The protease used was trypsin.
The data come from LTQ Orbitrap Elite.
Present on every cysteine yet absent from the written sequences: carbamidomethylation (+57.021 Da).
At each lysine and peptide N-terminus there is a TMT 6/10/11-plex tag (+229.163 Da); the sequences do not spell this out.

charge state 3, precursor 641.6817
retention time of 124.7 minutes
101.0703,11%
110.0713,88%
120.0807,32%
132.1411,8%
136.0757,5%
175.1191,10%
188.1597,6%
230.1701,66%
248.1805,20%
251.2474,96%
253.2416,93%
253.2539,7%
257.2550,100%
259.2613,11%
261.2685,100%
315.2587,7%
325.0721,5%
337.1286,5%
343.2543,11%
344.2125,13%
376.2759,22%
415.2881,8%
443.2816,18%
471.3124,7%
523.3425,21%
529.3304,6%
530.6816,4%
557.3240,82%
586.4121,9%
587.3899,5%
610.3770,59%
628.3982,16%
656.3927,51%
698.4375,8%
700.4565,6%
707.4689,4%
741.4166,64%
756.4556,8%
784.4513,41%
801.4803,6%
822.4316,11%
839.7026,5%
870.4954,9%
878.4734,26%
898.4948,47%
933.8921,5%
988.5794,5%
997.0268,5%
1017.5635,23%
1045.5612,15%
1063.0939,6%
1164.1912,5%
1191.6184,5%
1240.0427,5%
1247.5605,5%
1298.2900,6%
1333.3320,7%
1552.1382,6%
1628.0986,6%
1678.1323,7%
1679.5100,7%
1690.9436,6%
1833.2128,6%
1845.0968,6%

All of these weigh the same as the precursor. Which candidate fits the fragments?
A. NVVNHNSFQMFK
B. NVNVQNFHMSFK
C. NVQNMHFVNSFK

B
Totals of matched b and y ions: 5 for A, 12 for B and 5 for C.

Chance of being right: 99%
Annotation: 376.2759: y1; 523.3425: y2; 610.3770: y3; 741.4166: y4; 878.4734: y5; 344.2125: b1; 443.2816: b2; 557.3240: b3; 656.3927: b4; 784.4513: b5; 898.4948: b6; 1045.5612: b7; 415.2881: a2; 529.3304: a3; 628.3982: a4; 756.4556: a5; 870.4954: a6; 1017.5635: a7; 101.0703: Q immonium; 110.0713: H immonium; 120.0807: F immonium; 230.1701: intact tag